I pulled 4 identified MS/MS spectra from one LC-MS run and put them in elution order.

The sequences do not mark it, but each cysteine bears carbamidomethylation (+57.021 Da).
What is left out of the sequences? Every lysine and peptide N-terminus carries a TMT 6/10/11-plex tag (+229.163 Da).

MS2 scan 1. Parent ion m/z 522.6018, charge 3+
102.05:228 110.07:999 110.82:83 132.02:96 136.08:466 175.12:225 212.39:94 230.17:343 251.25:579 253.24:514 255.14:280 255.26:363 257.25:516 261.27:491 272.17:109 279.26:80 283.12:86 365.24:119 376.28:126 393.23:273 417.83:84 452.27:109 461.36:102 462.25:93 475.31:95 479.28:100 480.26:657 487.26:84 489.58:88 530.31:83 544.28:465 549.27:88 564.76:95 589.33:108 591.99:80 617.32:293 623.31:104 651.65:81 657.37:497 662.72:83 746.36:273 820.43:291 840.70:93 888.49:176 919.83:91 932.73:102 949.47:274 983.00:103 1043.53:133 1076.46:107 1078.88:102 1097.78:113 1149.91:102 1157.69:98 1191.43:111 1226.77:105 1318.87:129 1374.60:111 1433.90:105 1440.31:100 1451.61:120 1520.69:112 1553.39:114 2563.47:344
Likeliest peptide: YSHEYLGNTPR
Certainty: almost certain, 99%
Also possible: nothing close
Calculated monoisotopic mass: 1564.7837 Da
Labelled peaks: 102.05 imm. E, 110.07 imm. H, 136.08 imm. Y, 175.12 y1, 230.17 cleaved tag, 255.14 y2-17, 272.17 y2, 365.24 a1, 393.23 b1, 452.27 a2, 462.25 b2-18, 480.26 b2, 487.26 y4, 544.28 y5, 589.33 a3, 617.32 b3, 657.37 y6, 746.36 b4, 820.43 y7, 949.47 y8

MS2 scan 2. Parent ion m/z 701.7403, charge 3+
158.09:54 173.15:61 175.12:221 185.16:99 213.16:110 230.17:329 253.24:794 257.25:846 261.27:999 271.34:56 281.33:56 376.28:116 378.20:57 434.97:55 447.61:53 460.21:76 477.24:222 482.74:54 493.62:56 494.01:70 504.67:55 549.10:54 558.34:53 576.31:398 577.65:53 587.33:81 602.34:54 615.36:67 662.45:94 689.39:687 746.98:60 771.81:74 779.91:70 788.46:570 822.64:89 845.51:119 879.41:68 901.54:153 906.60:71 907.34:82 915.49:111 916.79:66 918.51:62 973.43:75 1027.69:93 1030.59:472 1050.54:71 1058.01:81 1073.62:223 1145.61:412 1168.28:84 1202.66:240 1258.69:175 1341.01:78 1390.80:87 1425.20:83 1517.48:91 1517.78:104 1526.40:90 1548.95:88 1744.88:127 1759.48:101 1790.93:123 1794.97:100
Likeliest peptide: KEEIDEIVLVGGSTR
Certainty: almost certain, 99%
Also possible: nothing close
Calculated monoisotopic mass: 2102.1989 Da
Labelled peaks: 158.09 y1-17, 175.12 y1, 230.17 cleaved tag, 460.21 y5-17, 477.24 y5, 576.31 y6, 689.39 y7, 788.46 y8, 845.51 b3, 901.54 y9, 1030.59 y10, 1073.62 b5, 1145.61 y11, 1202.66 b6, 1258.69 y12

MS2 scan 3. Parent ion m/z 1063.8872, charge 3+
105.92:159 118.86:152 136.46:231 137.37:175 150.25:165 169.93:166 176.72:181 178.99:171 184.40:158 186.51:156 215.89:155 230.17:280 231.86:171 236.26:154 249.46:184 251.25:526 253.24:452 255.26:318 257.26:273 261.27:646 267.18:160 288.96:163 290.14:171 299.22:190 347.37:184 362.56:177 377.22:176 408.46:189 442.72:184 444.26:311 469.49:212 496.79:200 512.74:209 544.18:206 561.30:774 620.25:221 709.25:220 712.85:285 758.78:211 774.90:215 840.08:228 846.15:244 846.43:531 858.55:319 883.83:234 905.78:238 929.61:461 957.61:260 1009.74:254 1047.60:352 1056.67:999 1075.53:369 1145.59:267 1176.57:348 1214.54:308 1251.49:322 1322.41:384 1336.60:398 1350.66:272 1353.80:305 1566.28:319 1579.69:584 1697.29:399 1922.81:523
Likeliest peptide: VDKGVVPLAGTDNECTTQGLDGLSER
Certainty: highly likely, 90%
Also possible: nothing close
Calculated monoisotopic mass: 3188.6389 Da
Labelled peaks: 230.17 cleaved tag, 444.26 b2, 561.30 y5, 846.43 y8, 858.55 b4, 929.61 a5, 957.61 b5, 1056.67 b6, 1075.53 y10, 1176.57 y11, 1336.60 y12, 1579.69 y14

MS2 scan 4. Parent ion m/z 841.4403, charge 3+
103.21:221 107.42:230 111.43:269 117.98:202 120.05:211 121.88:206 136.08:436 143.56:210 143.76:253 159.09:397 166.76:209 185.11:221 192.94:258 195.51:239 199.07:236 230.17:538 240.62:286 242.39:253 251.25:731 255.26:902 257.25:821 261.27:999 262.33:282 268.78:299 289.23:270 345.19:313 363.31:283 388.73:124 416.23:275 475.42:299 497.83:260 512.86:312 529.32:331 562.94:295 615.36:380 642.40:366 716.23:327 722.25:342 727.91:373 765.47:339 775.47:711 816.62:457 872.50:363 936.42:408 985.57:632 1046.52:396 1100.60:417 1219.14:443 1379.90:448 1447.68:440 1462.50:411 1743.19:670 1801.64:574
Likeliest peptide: DAILSSDDYGRDLASVQALQR
Certainty: highly likely, 90%
Also possible: nothing close
Calculated monoisotopic mass: 2521.2975 Da | Protein's organism: Mytilus galloprovincialis
Labelled peaks: 136.08 imm. Y, 230.17 cleaved tag, 345.19 b1, 416.23 b2, 529.32 b3, 615.36 y5, 642.40 b4, 872.50 y8, 985.57 y9, 1046.52 b8, 1100.60 y10

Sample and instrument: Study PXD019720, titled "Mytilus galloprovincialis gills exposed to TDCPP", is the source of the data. The origin of the sample is Mytilus galloprovincialis. Conditions of this sample: run type: fraction series; material: gills; mixed conditions: control, solvent control (acetone) and TDCPP 10 µg/L at 7 and 28 days; extract: high pH reversed-phase peptide fraction; fraction: fraction 3. Protein digestion was performed with trypsin. The instrument in this experiment was LTQ Orbitrap Elite.